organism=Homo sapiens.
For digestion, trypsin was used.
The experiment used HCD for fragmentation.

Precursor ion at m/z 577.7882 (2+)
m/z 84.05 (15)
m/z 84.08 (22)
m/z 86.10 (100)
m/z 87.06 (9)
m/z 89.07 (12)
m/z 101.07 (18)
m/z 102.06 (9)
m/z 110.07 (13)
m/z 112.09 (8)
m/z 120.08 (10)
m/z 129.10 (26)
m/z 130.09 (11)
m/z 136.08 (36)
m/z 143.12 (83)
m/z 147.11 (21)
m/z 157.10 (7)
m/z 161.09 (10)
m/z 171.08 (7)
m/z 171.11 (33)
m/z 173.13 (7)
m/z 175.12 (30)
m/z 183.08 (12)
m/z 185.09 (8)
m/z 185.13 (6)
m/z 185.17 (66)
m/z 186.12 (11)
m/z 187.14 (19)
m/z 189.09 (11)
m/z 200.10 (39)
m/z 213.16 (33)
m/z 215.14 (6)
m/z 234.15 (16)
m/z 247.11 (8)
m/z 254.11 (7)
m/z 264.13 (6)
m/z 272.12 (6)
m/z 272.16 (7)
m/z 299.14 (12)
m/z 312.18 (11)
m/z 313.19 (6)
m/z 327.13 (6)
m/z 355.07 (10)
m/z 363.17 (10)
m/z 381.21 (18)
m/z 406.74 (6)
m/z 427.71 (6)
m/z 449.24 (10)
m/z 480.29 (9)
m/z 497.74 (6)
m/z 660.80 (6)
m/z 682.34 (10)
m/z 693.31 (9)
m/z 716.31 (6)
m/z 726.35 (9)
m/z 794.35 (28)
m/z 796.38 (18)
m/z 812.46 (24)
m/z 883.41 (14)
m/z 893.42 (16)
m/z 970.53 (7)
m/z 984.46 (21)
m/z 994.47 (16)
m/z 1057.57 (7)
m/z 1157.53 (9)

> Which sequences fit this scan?
GITSNSDVFSK - 0.99

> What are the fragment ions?
147.11 -> y1; 234.15 -> y2; 381.21 -> y3; 480.29 -> y4; 682.34 -> y6; 796.38 -> y7; 883.41 -> y8; 984.46 -> y9; 171.11 -> b2; 272.16 -> b3; 129.10 -> y1-H2O; 130.09 -> y1-NH3; 143.12 -> a2; 84.08 -> imm(K-NH3); 86.10 -> imm(L/I); 87.06 -> imm(N); 120.08 -> imm(F)

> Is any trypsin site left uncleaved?
No, none.